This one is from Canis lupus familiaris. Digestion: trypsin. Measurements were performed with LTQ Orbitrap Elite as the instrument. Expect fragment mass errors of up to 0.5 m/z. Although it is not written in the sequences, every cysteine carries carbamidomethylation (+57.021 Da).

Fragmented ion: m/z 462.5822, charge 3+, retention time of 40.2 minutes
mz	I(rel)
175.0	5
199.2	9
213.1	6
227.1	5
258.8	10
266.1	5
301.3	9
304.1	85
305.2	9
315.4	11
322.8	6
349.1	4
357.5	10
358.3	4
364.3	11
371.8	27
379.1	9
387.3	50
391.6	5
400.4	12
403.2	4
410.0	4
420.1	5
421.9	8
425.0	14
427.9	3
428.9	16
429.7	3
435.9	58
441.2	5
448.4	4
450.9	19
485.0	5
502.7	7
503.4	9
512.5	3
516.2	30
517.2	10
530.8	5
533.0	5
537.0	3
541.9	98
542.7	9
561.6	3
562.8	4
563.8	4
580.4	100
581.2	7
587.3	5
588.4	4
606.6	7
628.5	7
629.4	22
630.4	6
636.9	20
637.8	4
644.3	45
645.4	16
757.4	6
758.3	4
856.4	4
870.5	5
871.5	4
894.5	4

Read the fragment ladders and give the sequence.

The uncharged mass of the precursor at m/z 462.5822 (3+) is 1384.725 Da.

y series, read from the C-terminus, beginning at water plus a proton (19.018):
y1 175.0: +156.0 = R
y2 304.1: +129.1 = E
y4 516.2: +212.1 = a gap that may be D + P, or L/I + V (this step gives no order)
y5 587.3: +71.1 = A
y6 644.3: +57.0 = G
y7 757.4: +113.1 = L/I
y8 894.5: +137.1 = H
Taking the last y ion from MH+ leaves 491.2 = a stretch that the mass alone does not identify

Beginning at a proton (1.007), read the b ions from the N-terminus:
b2 227.1: +226.1 = a gap that may be E + P, or L/I + L/I (this step gives no order)
b3 364.3: +137.2 = H
b5 629.4: +265.1 = a gap that may be H + K/Q (this step gives no order)
b? 870.5: +241.1 = a gap that may be K/Q + L/I (this step gives no order)

From b 364.3, y 894.5 and the neutral mass: 127.9 = K/Q

Combined: <226.1>H(K/Q)HLGA<212.1>ER. These steps give only the mass of each gap. L is written for L/I.

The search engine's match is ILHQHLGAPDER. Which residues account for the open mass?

226.1 Da is IL, whose residues add up to 226.168.
212.1 Da is PD, whose residues add up to 212.080.
The peptide's calculated mass is 1384.721 Da.

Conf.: 99%
What each peak is: 175.0 = y1, 199.2 = a2, 227.1 = b2, 258.8 = y4(2+), 304.1 = y2, 315.4 = b5(2+), 322.8 = y6(2+), 364.3 = b3, 371.8 = b6(2+), 379.1 = y7(2+), 387.3 = y10(3+), 400.4 = b7(2+), 425.0 = y11(3+), 435.9 = b8(2+), 516.2 = y4, 517.2 = y4 M+1, 541.9 = b10(2+), 580.4 = y10(2+), 587.3 = y5, 629.4 = b5, 630.4 = b5 M+1, 636.9 = y11(2+), 644.3 = y6, 645.4 = y6 M+1, 757.4 = y7, 758.3 = y7 M+1, 870.5 = b8, 894.5 = y8